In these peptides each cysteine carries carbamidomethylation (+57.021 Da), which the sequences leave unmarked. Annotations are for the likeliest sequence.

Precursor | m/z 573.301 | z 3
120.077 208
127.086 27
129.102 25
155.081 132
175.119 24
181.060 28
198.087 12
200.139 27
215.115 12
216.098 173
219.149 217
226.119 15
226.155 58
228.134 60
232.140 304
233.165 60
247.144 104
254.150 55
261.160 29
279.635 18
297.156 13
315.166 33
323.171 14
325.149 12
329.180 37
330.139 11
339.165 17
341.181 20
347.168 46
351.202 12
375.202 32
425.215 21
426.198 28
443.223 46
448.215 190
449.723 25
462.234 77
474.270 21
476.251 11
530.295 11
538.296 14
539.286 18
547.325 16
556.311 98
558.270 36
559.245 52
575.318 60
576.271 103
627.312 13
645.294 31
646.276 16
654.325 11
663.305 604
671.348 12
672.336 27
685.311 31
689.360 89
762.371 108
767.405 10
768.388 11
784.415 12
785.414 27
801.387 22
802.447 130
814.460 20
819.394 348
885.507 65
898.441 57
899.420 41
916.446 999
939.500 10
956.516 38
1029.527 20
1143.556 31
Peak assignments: 175.12 = y1, 232.14 = y2, 347.17 = y3, 448.22 = y4, 576.27 = y5, 663.31 = y6, 762.37 = y7, 819.39 = y8, 916.45 = y9, 1029.53 = y10, 247.14 = b2, 462.23 = b4, 575.32 = b5, 689.36 = b6, 802.45 = b7, 956.52 = b9, 215.12 = y2-NH3, 330.14 = y3-NH3, 216.10 = y4-NH3^2, 559.25 = y5-NH3, 279.64 = y5-H2O^2, 645.29 = y6-H2O, 646.28 = y6-NH3, 801.39 = y8-H2O, 898.44 = y9-H2O, 899.42 = y9-NH3, 449.72 = y9-H2O^2, 671.35 = b6-H2O, 672.34 = b6-NH3, 785.41 = b7-NH3, 939.50 = b9-NH3, 219.15 = a2, 547.33 = a5, 127.09 = int(PG-CO), 155.08 = int(PG), 200.14 = int(IN-CO), 228.13 = int(IN), 254.15 = int(PGV), 297.16 = int(VSQ-H2O), 315.17 = int(VSQ), 329.18 = int(SQI), 341.18 = int(PGVS), 443.22 = int(SQIN)
Possible sequences:
1. FVSQINLPGVSQTDGR, 0.99
Source protein: UBC core domain-containing protein (SMACR_03355, A0A8S8ZEU0) | Species: Sordaria macrospora

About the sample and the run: The sample was sourced from Sordaria macrospora. Sample conditions: strain: R19027 (wild type); genotype: wild type; genome: PRJNA391581; material: mycelium; time: 7 days; medium: BMM liquid medium; method: trypsin digestion, pH 8. Peptides were generated by digestion with trypsin.